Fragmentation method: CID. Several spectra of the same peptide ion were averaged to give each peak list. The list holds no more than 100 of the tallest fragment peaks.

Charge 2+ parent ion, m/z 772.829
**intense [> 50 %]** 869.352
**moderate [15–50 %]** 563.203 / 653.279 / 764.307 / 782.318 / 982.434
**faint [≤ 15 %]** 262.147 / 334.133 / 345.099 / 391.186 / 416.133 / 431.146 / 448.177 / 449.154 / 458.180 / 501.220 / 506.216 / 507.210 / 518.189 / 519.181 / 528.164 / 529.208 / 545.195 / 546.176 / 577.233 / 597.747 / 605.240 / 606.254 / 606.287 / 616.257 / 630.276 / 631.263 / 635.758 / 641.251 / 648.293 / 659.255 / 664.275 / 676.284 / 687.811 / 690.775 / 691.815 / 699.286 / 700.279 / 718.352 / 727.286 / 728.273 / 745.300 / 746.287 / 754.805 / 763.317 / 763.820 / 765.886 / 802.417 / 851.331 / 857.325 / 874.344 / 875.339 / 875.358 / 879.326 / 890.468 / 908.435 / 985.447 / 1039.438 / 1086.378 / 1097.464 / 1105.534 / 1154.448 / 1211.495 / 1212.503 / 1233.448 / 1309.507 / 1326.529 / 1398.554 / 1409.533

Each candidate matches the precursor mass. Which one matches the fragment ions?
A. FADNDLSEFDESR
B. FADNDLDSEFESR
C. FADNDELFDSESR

Which one? A, FADNDLSEFDESR.

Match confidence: 0.99
Peak labels: 262.15 [y2], 391.19 [y3], 506.22 [y4], 653.28 [y5], 782.32 [y6], 869.35 [y7], 982.43 [y8], 1097.46 [y9], 1211.50 [y10], 606.25 [y10++], 1326.53 [y11], 699.29 [y12++], 334.13 [b3], 448.18 [b4], 563.20 [b5], 676.28 [b6], 763.32 [b7], 1154.45 [b10], 597.75 [y10-NH3++], 1309.51 [y11-NH3], 690.78 [y12-NH3++], 431.15 [b4-NH3], 545.20 [b5-H2O], 546.18 [b5-NH3], 659.26 [b6-NH3], 745.30 [b7-H2O], 746.29 [b7-NH3], 874.34 [b8-H2O], 648.29 [a6], 763.82 [prec-H2O++], 764.31 [prec-NH3++], 345.10 [int. DND], 416.13 [int. ADND], 458.18 [int. DNDL], 1212.50 [y10 isotope]